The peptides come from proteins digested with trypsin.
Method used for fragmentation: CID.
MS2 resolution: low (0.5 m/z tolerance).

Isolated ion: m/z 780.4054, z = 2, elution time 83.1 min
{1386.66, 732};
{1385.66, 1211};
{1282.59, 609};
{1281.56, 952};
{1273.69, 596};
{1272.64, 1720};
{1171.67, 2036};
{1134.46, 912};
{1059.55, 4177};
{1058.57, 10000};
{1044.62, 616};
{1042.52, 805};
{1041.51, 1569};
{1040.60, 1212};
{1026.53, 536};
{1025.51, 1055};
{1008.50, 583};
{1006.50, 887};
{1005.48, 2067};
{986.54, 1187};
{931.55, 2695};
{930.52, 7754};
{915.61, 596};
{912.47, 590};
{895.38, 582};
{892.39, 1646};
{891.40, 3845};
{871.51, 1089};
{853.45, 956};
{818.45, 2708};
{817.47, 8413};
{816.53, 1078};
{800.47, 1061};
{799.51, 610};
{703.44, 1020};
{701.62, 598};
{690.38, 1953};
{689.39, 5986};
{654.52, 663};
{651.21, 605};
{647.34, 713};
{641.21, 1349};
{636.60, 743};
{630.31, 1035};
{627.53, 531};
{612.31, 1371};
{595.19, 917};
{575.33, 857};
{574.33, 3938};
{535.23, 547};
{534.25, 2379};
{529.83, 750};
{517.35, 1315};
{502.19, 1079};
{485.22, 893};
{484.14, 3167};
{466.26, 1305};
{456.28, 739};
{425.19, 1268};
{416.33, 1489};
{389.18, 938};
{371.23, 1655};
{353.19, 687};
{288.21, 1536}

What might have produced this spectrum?
SEATIQLQDGTQIR (secure)

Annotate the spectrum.
y3 = 416.33; y4 = 517.35; y5 = 574.33; y6 = 689.39; y7 = 817.47; y8 = 930.52; y9 = 1058.57; y9(2+) = 529.83; y10 = 1171.67; b4 = 389.18; b5 = 502.19; b6 = 630.31; b8 = 871.51; b9 = 986.54; b13 = 1385.66; y7-18 = 799.51; y7-17 = 800.47; y8-18 = 912.47; y9-18 = 1040.60; y9-17 = 1041.51; b4-18 = 371.23; b5-18 = 484.14; b6-18 = 612.31; b8-18 = 853.45; b10-18 = 1025.51; y2 or b3 = 288.21; b12 or y11 = 1272.64; b5-18 isotope = 485.22; y5 isotope = 575.33; y6 isotope = 690.38; y7 isotope = 818.45; y8 isotope = 931.55; y9-17 isotope = 1042.52; y9 isotope = 1059.55; b13 isotope = 1386.66

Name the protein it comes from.
FecR protein domain-containing protein (B9G79_07185, A0A1Z3N7B9, Bdellovibrio bacteriovorus), residues 85 to 98.

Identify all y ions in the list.
y3, y4, y5, y6, y7, y8, y9 and y10.

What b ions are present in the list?
b4, b5, b6, b8, b9 and b13.